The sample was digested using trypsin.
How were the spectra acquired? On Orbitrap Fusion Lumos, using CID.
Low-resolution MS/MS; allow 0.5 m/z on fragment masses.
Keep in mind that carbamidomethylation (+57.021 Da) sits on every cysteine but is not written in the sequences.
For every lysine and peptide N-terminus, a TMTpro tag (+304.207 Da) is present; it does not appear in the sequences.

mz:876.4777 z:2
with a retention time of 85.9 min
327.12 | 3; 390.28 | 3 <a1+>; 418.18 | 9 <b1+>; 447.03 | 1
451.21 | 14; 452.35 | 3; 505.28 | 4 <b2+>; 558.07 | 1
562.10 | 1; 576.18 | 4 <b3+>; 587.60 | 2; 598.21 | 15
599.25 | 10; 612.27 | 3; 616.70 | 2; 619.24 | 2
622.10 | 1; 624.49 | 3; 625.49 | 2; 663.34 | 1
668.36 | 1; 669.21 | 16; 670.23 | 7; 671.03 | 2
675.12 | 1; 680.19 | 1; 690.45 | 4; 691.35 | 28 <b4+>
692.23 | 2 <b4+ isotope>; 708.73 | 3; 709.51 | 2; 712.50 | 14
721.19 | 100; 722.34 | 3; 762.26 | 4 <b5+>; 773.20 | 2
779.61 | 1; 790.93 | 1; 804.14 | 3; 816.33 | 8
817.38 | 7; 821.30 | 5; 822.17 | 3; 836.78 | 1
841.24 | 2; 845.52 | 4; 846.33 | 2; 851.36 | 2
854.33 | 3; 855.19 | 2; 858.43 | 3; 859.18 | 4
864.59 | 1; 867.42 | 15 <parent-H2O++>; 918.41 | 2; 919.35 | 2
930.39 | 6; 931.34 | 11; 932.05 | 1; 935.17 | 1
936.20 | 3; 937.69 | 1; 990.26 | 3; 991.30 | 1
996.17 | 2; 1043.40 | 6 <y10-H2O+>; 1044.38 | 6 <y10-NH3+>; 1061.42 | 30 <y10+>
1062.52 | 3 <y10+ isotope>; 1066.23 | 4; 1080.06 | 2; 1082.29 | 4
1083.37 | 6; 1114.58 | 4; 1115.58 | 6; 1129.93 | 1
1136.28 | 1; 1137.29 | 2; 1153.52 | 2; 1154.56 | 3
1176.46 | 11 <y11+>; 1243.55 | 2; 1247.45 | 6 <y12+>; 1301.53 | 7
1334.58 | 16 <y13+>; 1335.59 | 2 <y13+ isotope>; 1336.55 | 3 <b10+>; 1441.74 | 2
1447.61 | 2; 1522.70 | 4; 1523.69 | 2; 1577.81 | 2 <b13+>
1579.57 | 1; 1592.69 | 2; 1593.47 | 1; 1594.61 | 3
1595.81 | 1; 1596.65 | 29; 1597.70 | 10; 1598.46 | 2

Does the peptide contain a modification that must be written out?
None.

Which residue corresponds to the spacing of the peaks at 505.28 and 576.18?
The gap comes to 70.90. The residue that fits is alanine (A), residue mass 71.04.

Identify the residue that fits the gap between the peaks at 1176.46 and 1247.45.
The step is 70.99; alanine (A) has residue mass 71.04 and matches it.

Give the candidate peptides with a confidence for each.
ISADAMMQALLGAR
ID confidence: near certain

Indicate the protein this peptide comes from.
Troponin I, cardiac muscle (TNNI3, P19429), residues 149 to 162.

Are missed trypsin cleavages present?
None present.